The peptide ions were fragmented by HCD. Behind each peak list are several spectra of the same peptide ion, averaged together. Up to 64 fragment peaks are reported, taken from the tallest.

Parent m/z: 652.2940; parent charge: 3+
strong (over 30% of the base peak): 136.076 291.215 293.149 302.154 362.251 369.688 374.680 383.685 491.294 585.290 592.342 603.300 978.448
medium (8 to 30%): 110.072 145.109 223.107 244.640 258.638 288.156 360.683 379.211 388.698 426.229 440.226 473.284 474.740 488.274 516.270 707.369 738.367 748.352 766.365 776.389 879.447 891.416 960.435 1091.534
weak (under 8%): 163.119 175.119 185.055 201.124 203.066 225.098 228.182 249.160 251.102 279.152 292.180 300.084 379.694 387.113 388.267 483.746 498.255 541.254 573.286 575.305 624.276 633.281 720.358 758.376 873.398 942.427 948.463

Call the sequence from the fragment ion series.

With m/z 652.2940 and charge 3+, the precursor has a neutral mass of 1953.860 Da.

y ladder from the C-terminus, baseline water + proton = 19.018:
y1 291.215: +272.197 = K(+144.10)
y2 362.251: +71.036 = A
y3 491.294: +129.043 = E
y4 592.342: +101.048 = T
y5 707.369: +115.027 = D
From the last y ion to the whole peptide (MH+): 1247.50 = residues left unassigned

b-ion ladder, read starting at the N-terminus, from a single proton (1.007):
b1 292.180: +291.173 = F with the terminal +144.10
b2 379.211: +87.031 = S
b3 516.270: +137.059 = H
b4 603.300: +87.030 = S
b5 766.365: +163.065 = Y
b6 879.447: +113.082 = L/I

Given the precursor mass, the b ion at 879.447 and the y ion at 707.369 break bonds that are 369.06 apart: residues left unassigned

Together the steps give (+144.10)-FSHSYL[gap 369.06]DTEAK(+144.10), with each open stretch written as its mass. L stands for leucine or isoleucine, which have the same mass.

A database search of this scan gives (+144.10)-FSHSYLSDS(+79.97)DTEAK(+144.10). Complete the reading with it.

SDS(+79.97) accounts for the 369.06 gap (calc. 369.057).
Total: 1953.860 Da calculated, 1953.860 Da from the precursor.

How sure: 0.98
Peaks accounted for:
110.072 Imm-H
136.076 Imm-Y
145.109 cleaved tag
185.055 int SD-H2O
201.124 int LS
203.066 int SD
223.107 int SY-CO
225.098 int SH
251.102 int SY
258.638 b3^2
291.215 y1
292.180 b1
293.149 b4-H2O^2
302.154 b4^2
362.251 y2
374.680 b5-H2O^2
379.211 b2
383.685 b5^2
388.698 y6-H3PO4^2
440.226 b6^2
473.284 y3-H2O
474.740 b7-H2O^2
483.746 b7^2
488.274 a3
491.294 y3
498.255 b3-H2O
516.270 b3
541.254 b8^2
575.305 a4
585.290 b4-H2O
592.342 y4
603.300 b4
633.281 b10-H3PO4^2
707.369 y5
738.367 a5
748.352 b5-H2O
766.365 b5
776.389 y6-H3PO4
879.447 b6
891.416 y7-H3PO4
948.463 b7-H2O
978.448 y8-H3PO4
1091.534 y9-H3PO4